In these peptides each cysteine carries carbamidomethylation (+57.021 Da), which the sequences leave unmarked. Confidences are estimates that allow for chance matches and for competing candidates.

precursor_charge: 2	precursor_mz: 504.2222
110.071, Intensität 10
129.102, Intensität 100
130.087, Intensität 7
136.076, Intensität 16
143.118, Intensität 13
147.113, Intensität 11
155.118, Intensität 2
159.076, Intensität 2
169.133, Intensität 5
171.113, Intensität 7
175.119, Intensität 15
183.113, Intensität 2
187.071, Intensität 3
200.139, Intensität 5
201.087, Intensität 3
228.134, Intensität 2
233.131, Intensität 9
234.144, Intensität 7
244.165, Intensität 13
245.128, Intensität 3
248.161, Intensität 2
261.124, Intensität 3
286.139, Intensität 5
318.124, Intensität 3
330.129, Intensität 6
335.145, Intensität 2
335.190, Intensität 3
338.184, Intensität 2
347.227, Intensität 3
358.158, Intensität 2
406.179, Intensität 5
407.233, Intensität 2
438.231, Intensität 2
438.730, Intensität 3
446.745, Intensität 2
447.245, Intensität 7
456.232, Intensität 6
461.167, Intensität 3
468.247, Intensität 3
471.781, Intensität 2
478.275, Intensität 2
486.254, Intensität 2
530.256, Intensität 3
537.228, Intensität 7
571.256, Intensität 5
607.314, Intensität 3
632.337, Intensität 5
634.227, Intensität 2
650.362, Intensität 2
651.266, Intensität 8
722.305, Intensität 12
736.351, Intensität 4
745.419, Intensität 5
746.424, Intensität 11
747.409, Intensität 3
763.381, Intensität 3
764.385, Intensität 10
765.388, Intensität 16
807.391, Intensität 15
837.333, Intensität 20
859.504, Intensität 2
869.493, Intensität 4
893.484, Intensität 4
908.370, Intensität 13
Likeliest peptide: VADANMACR
Chance of being right: 0.99
Chemical formula: C38H66N14O14S2
Precursor mass error: -2.6 ppm
Matched intensity: 23%
Protein: Integrator complex subunit 1 (Ints1, Q6P4S8)
Protein positions: 1864-1872
Assigned peaks:
- a2, 143.118
- b2, 171.113
- y1, 175.119
- b3, 286.139
- y2-17, 318.124
- y2, 335.145
- y4, 537.228
- y5, 651.266
- y6, 722.305
- y7, 837.333
- y8, 908.370
Likely co-fragmented peptide: AKAEEMLSK/2 at m/z 503.77, with y1 147.113, b2 200.139, y2 234.144, y3 347.227, y5 607.314, y6 736.351, y7 807.391

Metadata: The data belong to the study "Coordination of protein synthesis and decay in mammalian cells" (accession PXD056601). Derived from Mus musculus. Digested with trypsin. Acquisition details: instrument Orbitrap Exploris 480, fragmentation HCD.